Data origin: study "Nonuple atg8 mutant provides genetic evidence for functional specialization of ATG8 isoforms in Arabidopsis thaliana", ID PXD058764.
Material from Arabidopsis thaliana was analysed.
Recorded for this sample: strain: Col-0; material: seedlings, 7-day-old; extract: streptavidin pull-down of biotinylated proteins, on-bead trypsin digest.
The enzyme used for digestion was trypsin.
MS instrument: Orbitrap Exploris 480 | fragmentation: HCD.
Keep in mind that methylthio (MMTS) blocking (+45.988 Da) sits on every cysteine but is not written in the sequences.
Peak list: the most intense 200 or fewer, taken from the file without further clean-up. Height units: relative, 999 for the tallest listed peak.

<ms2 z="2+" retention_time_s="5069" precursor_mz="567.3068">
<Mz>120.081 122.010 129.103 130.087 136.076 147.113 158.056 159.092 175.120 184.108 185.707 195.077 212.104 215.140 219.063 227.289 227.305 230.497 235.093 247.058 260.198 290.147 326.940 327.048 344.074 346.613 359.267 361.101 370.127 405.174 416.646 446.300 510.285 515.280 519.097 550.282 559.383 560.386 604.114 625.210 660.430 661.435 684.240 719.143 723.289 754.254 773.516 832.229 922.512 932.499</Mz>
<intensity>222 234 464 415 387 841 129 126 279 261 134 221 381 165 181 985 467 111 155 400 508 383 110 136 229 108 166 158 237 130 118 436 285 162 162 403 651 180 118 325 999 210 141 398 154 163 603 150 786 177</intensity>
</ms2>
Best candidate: NPCLTLSVIK
Reliability: very high
Mods: only the fixed ones
Elemental formula: C49H88N12O14S2
Error: +0.5 ppm
Intensity explained: 56%
Matched peaks: y1 (147.113), y2 (260.198), y3 (359.267), y4 (446.300), y5 (559.383), y6 (660.430), y7 (773.516), y8 (922.512), y9++ (510.285), b2 (212.104), b3 (361.101), y1-H2O (129.103), y1-NH3 (130.087), b2-NH3 (195.077), b3-NH3 (344.074), a2 (184.108), internal LT (215.140), internal PC-CO (219.063), internal PC (247.058), y5 M+1 (560.386), y6 M+1 (661.435)